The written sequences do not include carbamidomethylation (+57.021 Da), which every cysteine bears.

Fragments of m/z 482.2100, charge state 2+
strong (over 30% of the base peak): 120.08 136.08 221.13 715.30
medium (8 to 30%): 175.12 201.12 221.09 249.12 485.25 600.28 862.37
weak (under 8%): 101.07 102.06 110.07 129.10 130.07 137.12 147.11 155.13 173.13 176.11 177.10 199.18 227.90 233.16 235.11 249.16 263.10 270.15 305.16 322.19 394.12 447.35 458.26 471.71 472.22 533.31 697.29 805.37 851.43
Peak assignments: 175.12 [y1], 322.19 [y2], 485.25 [y3], 600.28 [y4], 715.30 [y5], 862.37 [y6], 249.12 [b2], 305.16 [y2-NH3], 697.29 [y5-H2O], 221.13 [a2], 235.11 [int(FN(+0.98)-CO)], 263.10 [int(FN(+0.98))], 394.12 [int(N(+0.98)DY)], 120.08 [immonium F], 136.08 [immonium Y]
Match: TFN(+0.98)DYFR
Probability correct: 90%
Modifications: deamidation on N3 | Formula: C45H58N10O14 | Calculated mass: 962.4134 Da | Precursor error: -8.2 ppm | Explained intensity: 78% | Organism: Homo sapiens | Stretches of unproven order: none

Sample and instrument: The origin of the sample is Homo sapiens. Proteins were cut into peptides with trypsin. Ion dissociation was performed by HCD.